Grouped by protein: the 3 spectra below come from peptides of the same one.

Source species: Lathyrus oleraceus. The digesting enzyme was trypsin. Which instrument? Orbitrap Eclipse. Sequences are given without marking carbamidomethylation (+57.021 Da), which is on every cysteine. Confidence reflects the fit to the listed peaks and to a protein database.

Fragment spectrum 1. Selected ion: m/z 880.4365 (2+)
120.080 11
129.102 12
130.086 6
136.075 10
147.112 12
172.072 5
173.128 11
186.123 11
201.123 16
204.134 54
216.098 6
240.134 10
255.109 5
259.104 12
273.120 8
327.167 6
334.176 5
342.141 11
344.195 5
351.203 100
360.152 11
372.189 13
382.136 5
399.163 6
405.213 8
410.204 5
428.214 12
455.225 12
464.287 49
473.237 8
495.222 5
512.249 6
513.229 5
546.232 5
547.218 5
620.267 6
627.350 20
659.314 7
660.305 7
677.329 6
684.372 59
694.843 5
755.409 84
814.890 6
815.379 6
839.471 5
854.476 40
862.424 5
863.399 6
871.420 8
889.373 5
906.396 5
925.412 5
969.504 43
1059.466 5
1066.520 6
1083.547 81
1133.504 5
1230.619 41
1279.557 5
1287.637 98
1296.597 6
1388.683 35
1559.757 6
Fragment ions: 120.080 [immonium F] | 129.102 [y(1)-18] | 130.086 [y(1)-17] | 136.075 [immonium Y] | 147.112 [y(1)] | 172.072 [GN internal] | 173.128 [a(2)] | 186.123 [y(2)-18] | 201.123 [b(2)] | 204.134 [y(2)] | 216.098 [NT internal] | 240.134 [b(3)-18] | 255.109 [GNT-18 internal] | 259.104 [SGN internal] | 273.120 [GNT internal] | 334.176 [y(3)-17] | 344.195 [a(4)] | 351.203 [y(3)] | 360.152 [SGNT internal] | 372.189 [b(4)] | 405.213 [AGYI internal] | 455.225 [b(5)-18] | 464.287 [y(4)] | 473.237 [b(5)] | 512.249 [b(6)-18] | 513.229 [b(6)-17] | 627.350 [y(5)] | 659.314 [b(7)-18] | 660.305 [b(7)-17] | 677.329 [b(7)] | 684.372 [y(6)] | 694.843 [y(13)^2] | 755.409 [y(7)] | 814.890 [y(16)-18^2] | 815.379 [y(16)-17^2] | 854.476 [y(8)] | 889.373 [b(9)-17] | 906.396 [b(9)] | 969.504 [y(9)] | 1059.466 [b(11)-17] | 1066.520 [y(10)-17] | 1083.547 [y(10)] | 1230.619 [y(11)] | 1279.557 [b(13)-17] | 1287.637 [y(12)] | 1296.597 [b(13)] | 1388.683 [y(13)] | 1559.757 [y(15)]
Best match: LSGNTGFNDVAGYIFGK (0.99)

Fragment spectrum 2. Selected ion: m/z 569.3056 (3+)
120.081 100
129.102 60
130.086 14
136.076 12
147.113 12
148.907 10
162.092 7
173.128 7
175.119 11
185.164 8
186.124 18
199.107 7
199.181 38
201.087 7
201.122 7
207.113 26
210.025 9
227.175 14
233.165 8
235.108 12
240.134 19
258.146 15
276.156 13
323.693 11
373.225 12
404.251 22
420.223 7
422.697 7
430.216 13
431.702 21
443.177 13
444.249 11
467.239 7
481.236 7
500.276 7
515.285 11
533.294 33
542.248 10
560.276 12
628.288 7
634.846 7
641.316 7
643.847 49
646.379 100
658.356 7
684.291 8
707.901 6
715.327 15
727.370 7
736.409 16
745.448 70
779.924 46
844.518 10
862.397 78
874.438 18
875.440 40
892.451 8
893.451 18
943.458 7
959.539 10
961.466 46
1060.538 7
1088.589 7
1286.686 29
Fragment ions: 120.081 [immonium F] | 129.102 [y(1)-18] | 130.086 [y(1)-17] | 147.113 [y(1)] | 186.124 [GK internal] | 199.107 [PT internal] | 207.113 [a(2)] | 235.108 [b(2)] | 258.146 [y(2)-18] | 276.156 [y(2)] | 323.693 [y(5)^2] | 373.225 [y(6)^2] | 404.251 [y(3)] | 420.223 [b(4)] | 422.697 [b(8)-18^2] | 431.702 [b(8)^2] | 443.177 [PTED internal] | 481.236 [b(9)^2] | 500.276 [LEKE internal] | 515.285 [y(4)-18] | 533.294 [y(4)] | 542.248 [PTEDV internal] | 634.846 [y(11)-18^2] | 641.316 [PTEDVV internal] | 643.847 [y(11)^2] | 646.379 [y(5)] | 707.901 [y(12)^2] | 736.409 [y(13)^2] | 745.448 [y(6)] | 779.924 [y(14)^2] | 844.518 [y(7)] | 862.397 [b(8)] | 943.458 [b(9)-18] | 959.539 [y(8)] | 961.466 [b(9)] | 1060.538 [b(10)] | 1088.589 [y(9)] | 1286.686 [y(11)]
Best match: FSGKPTEDVVLEKEK (0.99)

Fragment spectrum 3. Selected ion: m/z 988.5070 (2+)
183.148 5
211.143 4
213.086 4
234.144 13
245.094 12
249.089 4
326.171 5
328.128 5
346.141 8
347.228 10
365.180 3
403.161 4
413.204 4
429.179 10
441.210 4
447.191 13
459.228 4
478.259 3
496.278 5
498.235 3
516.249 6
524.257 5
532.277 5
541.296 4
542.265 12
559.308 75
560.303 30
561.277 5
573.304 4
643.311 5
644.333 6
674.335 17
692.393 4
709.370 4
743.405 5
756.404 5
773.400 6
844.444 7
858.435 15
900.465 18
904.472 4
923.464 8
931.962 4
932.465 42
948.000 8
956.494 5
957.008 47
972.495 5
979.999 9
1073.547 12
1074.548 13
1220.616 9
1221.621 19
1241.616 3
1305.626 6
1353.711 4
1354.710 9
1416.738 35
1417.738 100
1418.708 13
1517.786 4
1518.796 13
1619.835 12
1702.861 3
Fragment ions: 183.148 [a(2)] | 211.143 [b(2)] | 234.144 [y(2)] | 326.171 [PDL internal] | 346.141 [PM[Oxidation]T internal] | 347.228 [y(3)] | 413.204 [PDLS internal] | 447.191 [PM[Oxidation]TT internal] | 459.228 [b(4)] | 496.278 [b(5)-64] | 541.296 [y(5)-18] | 542.265 [b(5)-18] | 559.308 [y(5)] | 573.304 [PVFTQ internal] | 643.311 [PM[Oxidation]TTPV internal] | 674.335 [y(6)] | 692.393 [b(7)-64] | 756.404 [b(7)] | 773.400 [y(7)] | 844.444 [y(8)] | 931.962 [y(17)^2] | 972.495 [y(9)] | 979.999 [precursor-17^2] | 1073.547 [y(10)] | 1074.548 [y(10) M+1] | 1220.616 [y(11)] | 1353.711 [b(13)-64] | 1416.738 [y(13)] | 1517.786 [y(14)]
Best match: IPM[Oxidation]TTPVFTQAVDPDLSK (0.99)

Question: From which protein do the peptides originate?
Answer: SOUL heme-binding family protein (KIW84_010657, A0A9D5BA31, Pisum sativum).

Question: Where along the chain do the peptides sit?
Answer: LSGNTGFNDVAGYIFGK (250-266), IPMTTPVFTQAVDPDLSK (273-290), FSGKPTEDVVLEKEK (329-343).

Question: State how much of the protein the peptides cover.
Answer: Sequence coverage: 50/390 residues, 13%.